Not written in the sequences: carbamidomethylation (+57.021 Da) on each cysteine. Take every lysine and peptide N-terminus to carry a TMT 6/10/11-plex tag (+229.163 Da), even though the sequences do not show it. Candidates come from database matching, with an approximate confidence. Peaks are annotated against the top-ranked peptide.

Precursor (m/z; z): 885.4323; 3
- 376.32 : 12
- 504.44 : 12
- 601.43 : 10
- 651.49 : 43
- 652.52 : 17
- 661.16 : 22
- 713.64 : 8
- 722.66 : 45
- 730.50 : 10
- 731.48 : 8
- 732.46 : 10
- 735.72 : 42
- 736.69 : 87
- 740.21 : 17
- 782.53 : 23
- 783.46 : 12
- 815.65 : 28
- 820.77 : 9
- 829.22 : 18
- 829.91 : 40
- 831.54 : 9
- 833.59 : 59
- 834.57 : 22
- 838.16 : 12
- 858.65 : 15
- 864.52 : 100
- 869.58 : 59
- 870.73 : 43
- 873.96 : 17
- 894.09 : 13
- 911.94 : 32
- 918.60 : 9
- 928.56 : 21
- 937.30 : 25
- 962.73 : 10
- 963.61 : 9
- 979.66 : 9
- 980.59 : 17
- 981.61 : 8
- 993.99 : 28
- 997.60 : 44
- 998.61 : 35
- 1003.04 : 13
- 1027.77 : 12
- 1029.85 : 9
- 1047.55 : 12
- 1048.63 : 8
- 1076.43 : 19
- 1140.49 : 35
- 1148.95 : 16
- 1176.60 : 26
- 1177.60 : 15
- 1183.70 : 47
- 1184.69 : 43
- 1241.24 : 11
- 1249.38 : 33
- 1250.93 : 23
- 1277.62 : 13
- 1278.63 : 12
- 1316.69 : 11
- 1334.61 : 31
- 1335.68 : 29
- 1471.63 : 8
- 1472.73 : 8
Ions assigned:
m/z 376.32: y1
m/z 504.44: y2
m/z 601.43: b3
m/z 651.49: y3
m/z 652.52: y3 M+1
m/z 661.16: y8++
m/z 730.50: b4
m/z 736.69: b11++
m/z 740.21: y10++
m/z 782.53: y4
m/z 783.46: y4 M+1
m/z 831.54: b5
m/z 869.58: y5
m/z 918.60: b6
m/z 937.30: b14++
m/z 979.66: y6-H2O
m/z 980.59: y6-NH3
m/z 981.61: y6-NH3 M+1
m/z 997.60: y6
m/z 998.61: y6 M+1
m/z 1027.77: y15++
m/z 1047.55: b7
m/z 1048.63: b7 M+1
m/z 1076.43: b16++
m/z 1140.49: b17++
m/z 1148.95: y17++
m/z 1176.60: b8
m/z 1177.60: b8 M+1
m/z 1183.70: y7
m/z 1184.69: y7 M+1
m/z 1277.62: b9
m/z 1278.63: b9 M+1
m/z 1316.69: b10-H2O
m/z 1334.61: b10
m/z 1335.68: b10 M+1
m/z 1471.63: b11
m/z 1472.73: b11 M+1
Best candidate: ELEETSEETGHWQSMFQK
Conf.: 99%
Precursor error: +0.6 ppm
Explained intensity: 55%
Bond coverage: 16 of 17
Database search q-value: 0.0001
Protein match: Cingulin (CGN, Q9P2M7)
Protein's organism: Homo sapiens
Stretches of unproven order: L2-E3

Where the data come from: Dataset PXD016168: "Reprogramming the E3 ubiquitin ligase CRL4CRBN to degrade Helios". The sample was prepared from Homo sapiens. Sample details: run type: fraction series; strain: Jurkat; material: cells; health: T-cell acute lymphoblastic leukemia cell line; time: 4 hours; tmt channels: vehicle (DMSO) x3, ALV1 1 µM, ALV2 1 µM; fraction: 19. The protein sample was treated with trypsin for digestion. Spectra from Orbitrap Fusion Lumos, fragmentation method CID. The fragment scans are low resolution (about ±0.5 m/z).